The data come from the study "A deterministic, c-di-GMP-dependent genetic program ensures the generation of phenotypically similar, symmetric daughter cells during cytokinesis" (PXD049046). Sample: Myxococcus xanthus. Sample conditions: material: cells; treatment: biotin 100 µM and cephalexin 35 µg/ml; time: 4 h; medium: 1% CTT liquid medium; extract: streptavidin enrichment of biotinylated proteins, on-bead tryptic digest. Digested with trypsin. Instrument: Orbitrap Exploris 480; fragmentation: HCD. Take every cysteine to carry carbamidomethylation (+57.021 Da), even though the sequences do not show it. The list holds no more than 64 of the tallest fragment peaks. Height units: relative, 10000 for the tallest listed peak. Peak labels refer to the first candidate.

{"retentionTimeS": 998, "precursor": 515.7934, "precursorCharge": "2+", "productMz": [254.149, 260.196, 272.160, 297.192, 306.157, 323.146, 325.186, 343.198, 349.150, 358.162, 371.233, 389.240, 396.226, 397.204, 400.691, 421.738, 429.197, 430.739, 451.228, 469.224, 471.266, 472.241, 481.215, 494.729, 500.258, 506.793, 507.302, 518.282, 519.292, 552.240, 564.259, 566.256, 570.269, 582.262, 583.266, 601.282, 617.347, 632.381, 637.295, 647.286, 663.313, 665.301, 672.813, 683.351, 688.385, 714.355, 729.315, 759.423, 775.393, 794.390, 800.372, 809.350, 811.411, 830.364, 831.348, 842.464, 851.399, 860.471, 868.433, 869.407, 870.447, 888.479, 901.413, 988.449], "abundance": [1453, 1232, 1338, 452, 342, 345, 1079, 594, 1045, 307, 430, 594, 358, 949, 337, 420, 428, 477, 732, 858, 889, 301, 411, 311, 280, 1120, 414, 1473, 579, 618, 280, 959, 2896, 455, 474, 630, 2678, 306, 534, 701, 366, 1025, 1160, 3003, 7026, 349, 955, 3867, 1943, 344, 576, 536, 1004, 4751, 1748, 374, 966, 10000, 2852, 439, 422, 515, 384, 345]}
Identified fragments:
y2 +LK	260.20
y6	688.39
y7 +A	759.42
y8 +T	860.47
y8^2+	430.74
b3 +AVT	272.16
b4 +A	343.20
b5 +E	472.24
b6 +E	601.28
y8-H2O	842.46
y8-H2O^2+	421.74
y9-H2O^2+	471.27
b3-H2O	254.15
b4-H2O	325.19
b6-H2O	583.27
precursor-H2O^2+	506.79
internal EEAV	429.20
Top hit: AVTAEEAVLK
Conf.: more likely than not, 65%
Other candidates: AVTEAEAVLK - less likely, 10%
The peaks leave doubt about the order of one residue pair.
Neutral mass: 1029.572 Da
Further peaks fit a co-eluting peptide: YGQLTYMR, charge 2, m/z 516.25; its peaks: y2 306.16, b3 349.15, y3 469.22, y4 570.27, y5 683.35, y6 811.41, y7 868.43